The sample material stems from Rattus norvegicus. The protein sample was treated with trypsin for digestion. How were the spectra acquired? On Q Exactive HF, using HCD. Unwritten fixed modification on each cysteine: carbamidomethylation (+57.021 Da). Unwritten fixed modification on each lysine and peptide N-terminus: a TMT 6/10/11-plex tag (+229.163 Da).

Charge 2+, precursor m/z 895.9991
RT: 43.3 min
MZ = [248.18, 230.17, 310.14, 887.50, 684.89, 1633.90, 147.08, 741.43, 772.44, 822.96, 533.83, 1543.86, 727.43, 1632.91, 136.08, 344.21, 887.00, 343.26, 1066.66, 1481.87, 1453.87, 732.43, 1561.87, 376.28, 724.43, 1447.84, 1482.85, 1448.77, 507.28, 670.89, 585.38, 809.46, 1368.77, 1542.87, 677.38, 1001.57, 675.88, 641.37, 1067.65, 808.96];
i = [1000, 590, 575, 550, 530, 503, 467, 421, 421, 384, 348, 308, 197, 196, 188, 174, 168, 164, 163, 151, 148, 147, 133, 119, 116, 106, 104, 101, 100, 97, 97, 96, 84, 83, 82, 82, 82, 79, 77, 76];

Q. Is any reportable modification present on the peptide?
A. The answer is no.

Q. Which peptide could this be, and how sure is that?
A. LLERPLDSQSIYQ (near certain)

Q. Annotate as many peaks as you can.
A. 136.08: immonium Y, 147.08: y1, 230.17: tag ion, 310.14: y2, 343.26: b1, 533.83: b7²⁺, 585.38: b3, 641.37: b9²⁺, 675.88: b10-H2O²⁺, 684.89: b10²⁺, 732.43: b11-H2O²⁺, 741.43: b11²⁺, 822.96: b12²⁺, 887.00: parent-H2O²⁺, 1066.66: b7, 1368.77: b10, 1481.87: b11

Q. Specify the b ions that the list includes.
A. b1, b3, b7, b9, b10, b11 and b12.

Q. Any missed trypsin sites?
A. It has none.

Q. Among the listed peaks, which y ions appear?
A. y1 and y2.

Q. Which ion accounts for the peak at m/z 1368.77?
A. The peak at m/z 1368.77 comes from b10, that is, the first 10 residues (LLERPLDSQS), charge 1+.